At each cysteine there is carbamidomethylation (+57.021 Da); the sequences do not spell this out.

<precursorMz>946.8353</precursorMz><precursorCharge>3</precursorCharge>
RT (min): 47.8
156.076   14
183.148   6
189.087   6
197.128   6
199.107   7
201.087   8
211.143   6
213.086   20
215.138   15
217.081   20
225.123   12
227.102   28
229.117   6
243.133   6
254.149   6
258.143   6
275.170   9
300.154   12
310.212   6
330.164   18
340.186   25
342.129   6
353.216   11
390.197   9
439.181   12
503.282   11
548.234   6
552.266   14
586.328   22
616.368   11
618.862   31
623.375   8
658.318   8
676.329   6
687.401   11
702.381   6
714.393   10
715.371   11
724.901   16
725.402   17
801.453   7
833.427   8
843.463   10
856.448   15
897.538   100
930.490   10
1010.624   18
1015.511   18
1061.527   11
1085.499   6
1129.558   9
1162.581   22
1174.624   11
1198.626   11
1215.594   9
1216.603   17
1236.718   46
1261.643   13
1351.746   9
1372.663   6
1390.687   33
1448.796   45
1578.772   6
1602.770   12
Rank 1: SEIMSKPELFVEPDPELPLALLDQK, probability 0.99
Modifications: none | Calculated monoisotopic mass: 2837.4772 Da | Error: +2.4 ppm | Share of listed intensity explained: 73% | Cleavages seen: 17 of 24 | Measured neutral mass: 2837.484 Da | Residues whose order the peaks leave open: S1-E2, M4-S5, P7-L9, P15-E16, P18-L19, Q24-K25
Fragment assignments: 275.170: y(2), 390.197: y(3), 503.282: y(4), 616.368: y(5), 687.401: y(6), 897.538: y(8), 1010.624: y(9), 1236.718: y(11), 618.862: y(11)++, 1351.746: y(12), 1448.796: y(13), 724.901: y(13)++, 217.081: b(2), 330.164: b(3), 548.234: b(5), 676.329: b(6), 1015.511: b(9), 1162.581: b(10), 1261.643: b(11), 1390.687: b(12), 1602.770: b(14), 258.143: y(2)-NH3, 658.318: b(6)-H2O, 189.087: a(2), 183.148: internal LP-CO, 199.107: internal PE-CO, 211.143: internal LP, 213.086: internal PD, 215.138: internal EI-CO, 225.123: internal EI-H2O, 227.102: internal PE, 229.117: internal VE, 243.133: internal EI, 340.186: internal PEL, 342.129: internal EPD, 439.181: internal EPDP, 552.266: internal PDPEL, 623.375: internal PLALLD, 725.402: y(13)++ iso1

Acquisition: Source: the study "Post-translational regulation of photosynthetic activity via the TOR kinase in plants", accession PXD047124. The sample derives from Nicotiana benthamiana. Sample details: material: leaf; treatment: AZD-8055 (TOR inhibitor); dose: 10 µM. Digested with trypsin. The mass spectrometer used was Q Exactive, with HCD as the fragmentation method.